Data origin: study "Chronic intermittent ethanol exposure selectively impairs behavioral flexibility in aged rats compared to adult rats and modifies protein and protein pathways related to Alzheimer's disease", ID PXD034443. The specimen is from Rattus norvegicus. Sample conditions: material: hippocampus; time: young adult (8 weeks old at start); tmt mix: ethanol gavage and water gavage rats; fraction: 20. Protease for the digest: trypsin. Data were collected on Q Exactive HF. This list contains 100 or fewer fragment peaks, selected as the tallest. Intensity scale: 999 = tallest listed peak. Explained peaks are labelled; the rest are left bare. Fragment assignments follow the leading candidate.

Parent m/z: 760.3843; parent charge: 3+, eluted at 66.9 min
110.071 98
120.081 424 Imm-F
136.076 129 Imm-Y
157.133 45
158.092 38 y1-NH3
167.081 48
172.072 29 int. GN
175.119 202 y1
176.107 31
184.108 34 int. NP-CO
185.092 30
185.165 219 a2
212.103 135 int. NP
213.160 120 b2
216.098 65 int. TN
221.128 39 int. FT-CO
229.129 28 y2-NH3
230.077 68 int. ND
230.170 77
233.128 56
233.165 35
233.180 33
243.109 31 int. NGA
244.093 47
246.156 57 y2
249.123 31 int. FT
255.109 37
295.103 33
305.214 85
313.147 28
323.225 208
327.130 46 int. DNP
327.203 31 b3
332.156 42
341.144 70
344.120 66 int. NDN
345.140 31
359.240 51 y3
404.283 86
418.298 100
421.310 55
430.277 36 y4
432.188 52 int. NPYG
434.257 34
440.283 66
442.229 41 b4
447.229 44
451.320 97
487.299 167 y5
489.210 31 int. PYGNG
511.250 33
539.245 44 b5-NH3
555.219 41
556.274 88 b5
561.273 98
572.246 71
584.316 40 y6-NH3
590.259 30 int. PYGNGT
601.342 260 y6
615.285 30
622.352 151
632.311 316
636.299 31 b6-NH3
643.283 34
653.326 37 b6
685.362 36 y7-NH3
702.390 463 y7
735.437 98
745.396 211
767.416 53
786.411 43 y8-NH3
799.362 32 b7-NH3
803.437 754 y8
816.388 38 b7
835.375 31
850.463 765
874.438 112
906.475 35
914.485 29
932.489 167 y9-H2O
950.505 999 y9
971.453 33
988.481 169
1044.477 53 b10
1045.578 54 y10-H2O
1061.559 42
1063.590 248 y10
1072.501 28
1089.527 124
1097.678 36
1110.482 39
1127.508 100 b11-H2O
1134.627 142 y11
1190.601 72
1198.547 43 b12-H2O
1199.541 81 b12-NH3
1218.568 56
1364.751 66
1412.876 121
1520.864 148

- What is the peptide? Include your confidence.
  IVNDNPYGNGTAIFTTNGAIAR
How sure: very high

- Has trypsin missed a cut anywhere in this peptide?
  Zero.

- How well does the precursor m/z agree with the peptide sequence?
  The computed m/z is 760.3853; the error is therefore -1.4 ppm.